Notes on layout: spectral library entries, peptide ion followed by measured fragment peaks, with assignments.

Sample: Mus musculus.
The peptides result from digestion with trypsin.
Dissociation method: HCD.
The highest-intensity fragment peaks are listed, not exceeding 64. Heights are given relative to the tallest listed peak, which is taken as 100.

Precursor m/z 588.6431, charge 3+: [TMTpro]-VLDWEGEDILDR
1207.568[6]
1071.471[4]
1004.537[4] <b_6>
947.517[10] <b_5>
946.447[16] <y_8>
928.436[9] <y_8-18>
862.408[4]
818.468[36] <b_4>
817.404[97] <y_7>
808.926[3]
799.394[4] <y_7-18>
790.474[7] <a_4>
784.395[79]
783.894[11]
760.383[12] <y_6>
756.366[4]
727.852[6]
701.414[5]
693.446[3]
681.374[4]
632.393[100] <b_3>
631.391[4]
631.341[31] <y_5>
608.372[6]
580.362[16]
568.622[5]
568.288[4]
564.405[8]
564.263[6]
563.762[3]
517.367[18] <b_2>
516.314[20] <y_4>
463.253[3]
451.320[37]
443.200[6]
442.699[3]
404.283[29] <b_1>
403.230[18] <y_3>
376.288[5] <a_1>
361.219[10]
333.209[4]
321.209[8]
305.214[5] <tag ion>
302.113[3] <DW internal>
302.098[5] <GED internal>
299.102[4]
290.146[7] <y_2>
284.103[4]
274.119[3] <DW-28 internal>
249.159[3]
229.118[5] <LD internal>
227.175[3] <IL internal>
201.123[5] <LD-28 internal>
199.071[3]
196.108[15]
187.086[7]
187.071[6] <EG internal>
175.119[31] <y_1>
170.060[6]
168.113[94]
159.092[71] <imm(W)>
159.077[5] <EG-28 internal>
136.076[8]
120.081[16]
Reliability: 0.99

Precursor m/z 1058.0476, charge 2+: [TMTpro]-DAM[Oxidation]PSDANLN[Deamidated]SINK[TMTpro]
1954.953[9]
1953.954[4]
1893.966[7]
1890.955[15]
1889.955[9]
1872.939[3]
1831.860[4]
1821.930[2]
1777.824[3]
1695.854[3] <y_13>
1664.777[3] <b_13>
1640.767[6]
1631.859[6] <y_13-64>
1600.781[3] <b_13-64>
1560.823[3] <y_12-64>
1553.738[4]
1550.736[2] <b_12>
1486.739[3] <b_12-64>
1482.700[4]
1477.784[21] <y_11>
1475.768[2]
1460.763[2] <y_11-17>
1437.651[2] <b_11>
1381.649[3]
1373.654[3] <b_11-64>
1350.618[7] <b_10>
1293.699[3] <y_9>
1286.620[12] <b_10-64>
1280.603[3]
1235.590[2] <b_9>
1178.670[15] <y_8>
1171.592[3] <b_9-64>
1122.505[3] <b_8>
1107.633[5] <y_7>
1094.521[3]
1049.044[7] <prec-18^2+>
1026.048[100] <prec-64^2+>
1017.043[6]
1013.972[5]
1008.460[2] <b_7>
993.589[4] <y_6>
944.466[3] <b_7-64>
937.425[8] <b_6>
880.506[8] <y_5>
873.428[11] <b_6-64>
765.479[23] <y_4>
678.447[5] <y_3>
671.371[3] <b_4-64>
638.314[15] <b_3>
574.316[12] <b_3-64>
565.363[17] <y_2>
491.279[12] <b_2>
463.284[2] <a_2>
451.320[11] <y_1>
420.241[18] <b_1>
392.246[4] <a_1>
388.288[3]
387.178[2]
359.182[2]
305.214[6] <tag ion>
250.119[3]
233.180[3]
232.177[3]
230.170[5]
Reliability: 0.99

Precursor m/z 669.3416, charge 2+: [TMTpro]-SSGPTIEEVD
1182.602[34]
1181.603[18]
1179.596[19]
1177.586[15]
1176.586[15]
1175.589[12]
1111.578[12]
1108.560[5]
1105.568[57] <b_8>
1076.579[12]
976.526[43] <b_7>
947.536[8]
932.466[6]
881.525[5]
847.484[56] <b_6>
829.473[15] <b_6-18>
819.489[14] <a_6>
794.494[7]
761.472[8]
734.400[100] <b_5>
716.390[72] <b_5-18>
706.405[7] <a_5>
690.372[7]
673.302[4]
665.451[16]
660.360[7]
632.431[5]
577.257[12]
560.219[5]
553.288[6]
552.367[31]
544.285[6]
536.300[29] <b_3>
488.767[17]
479.762[19]
479.279[10] <b_2>
474.770[5]
451.320[12]
424.246[13]
415.240[58]
410.248[4]
406.262[5]
401.243[13]
392.246[10] <b_1>
391.193[6]
372.176[7] <IEE internal>
367.703[17]
358.698[34]
353.706[8]
312.155[4]
262.151[20]
259.092[31]
245.124[4]
243.134[19]
241.082[14]
233.113[21] <y_2>
231.097[6]
230.170[6]
227.175[5]
201.123[7]
199.180[14]
183.113[9]
181.097[4]
175.119[5]
Reliability: 0.99

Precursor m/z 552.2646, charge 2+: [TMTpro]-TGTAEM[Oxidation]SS
948.429[2]
946.422[2]
942.408[3]
941.416[4]
911.446[16] <b_6>
893.436[2] <b_6-18>
865.459[6]
847.448[9] <b_6-64>
764.410[100] <b_5>
746.400[6] <b_5-18>
736.416[9] <a_5>
684.313[4]
635.368[57] <b_4>
617.358[13] <b_4-18>
607.373[7] <a_4>
591.342[2]
564.331[32] <b_3>
546.320[8] <b_3-18>
543.260[2] <prec-18^2+>
536.336[3] <a_3>
534.252[2]
520.304[3]
520.264[4] <prec-64^2+>
511.260[7]
502.255[5]
467.744[2]
463.283[6] <b_2>
458.739[2]
453.746[3]
451.149[2] <y_4-18>
447.221[13]
424.228[2]
415.128[2]
406.261[6] <b_1>
382.709[3]
373.704[5]
348.122[4] <AEM[Oxidation] internal>
346.106[3]
340.117[8] <y_3>
330.111[4] <AEM[Oxidation]-18 internal>
322.107[9] <y_3-18>
318.188[2]
309.182[9]
305.215[2] <tag ion>
304.096[4]
295.185[6]
277.085[17] <EM[Oxidation] internal>
259.075[8] <EM[Oxidation]-18 internal>
258.108[4]
235.074[10] <M[Oxidation]S internal>
230.077[2]
217.064[5] <M[Oxidation]S-18 internal>
213.087[7]
207.080[4] <M[Oxidation]S-28 internal>
201.087[6] <AE internal>
196.060[2]
195.076[3]
193.082[16] <y_2>
189.069[2]
175.071[16] <y_2-18>
167.082[2]
166.053[4]
157.061[11]
146.045[2]
Reliability: 0.99